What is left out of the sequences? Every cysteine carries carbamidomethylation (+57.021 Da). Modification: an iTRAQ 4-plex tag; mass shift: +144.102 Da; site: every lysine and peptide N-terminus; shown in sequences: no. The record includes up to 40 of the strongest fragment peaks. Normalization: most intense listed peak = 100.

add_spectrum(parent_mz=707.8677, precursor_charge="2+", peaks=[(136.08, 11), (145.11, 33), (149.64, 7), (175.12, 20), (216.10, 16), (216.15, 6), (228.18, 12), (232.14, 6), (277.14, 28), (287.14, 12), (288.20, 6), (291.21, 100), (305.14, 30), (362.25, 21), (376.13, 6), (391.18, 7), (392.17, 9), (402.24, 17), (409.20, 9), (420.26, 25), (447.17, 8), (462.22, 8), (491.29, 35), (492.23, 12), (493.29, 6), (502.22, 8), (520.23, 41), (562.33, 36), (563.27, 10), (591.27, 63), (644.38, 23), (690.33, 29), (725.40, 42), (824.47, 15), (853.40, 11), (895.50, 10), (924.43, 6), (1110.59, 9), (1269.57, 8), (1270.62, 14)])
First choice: CSQAVYAAEK
Confidence in the match: 0.99
Other possibilities: none
Elemental formula: C55[13C]6H99N15[15N]2O19S
Calculated monoisotopic mass: 1413.7166 Da
Matched intensity: 78%
Backbone bonds with an ion: 9 of 9
Protein's organism: Mus musculus
Residues whose order the peaks leave open: none
Peak identities: 291.21 is y1 | 420.26 is y2 | 491.29 is y3 | 562.33 is y4 | 725.40 is y5 | 824.47 is y6 | 895.50 is y7 | 1110.59 is y9 | 305.14 is b1 | 392.17 is b2 | 520.23 is b3 | 591.27 is b4 | 690.33 is b5 | 853.40 is b6 | 924.43 is b7 | 402.24 is y2-H2O | 502.22 is b3-H2O | 277.14 is a1 | 492.23 is a3 | 563.27 is a4 | 216.10 is int. SQ | 287.14 is int. SQA | 136.08 is Y immonium | 145.11 is cleaved tag

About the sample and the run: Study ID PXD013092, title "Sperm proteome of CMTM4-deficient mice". The biological source of the sample is Mus musculus. Conditions of this sample: material: sperm; itraq mix: Cmtm4 knockout and wild type. Digestion protease: trypsin. Acquired on Q Exactive.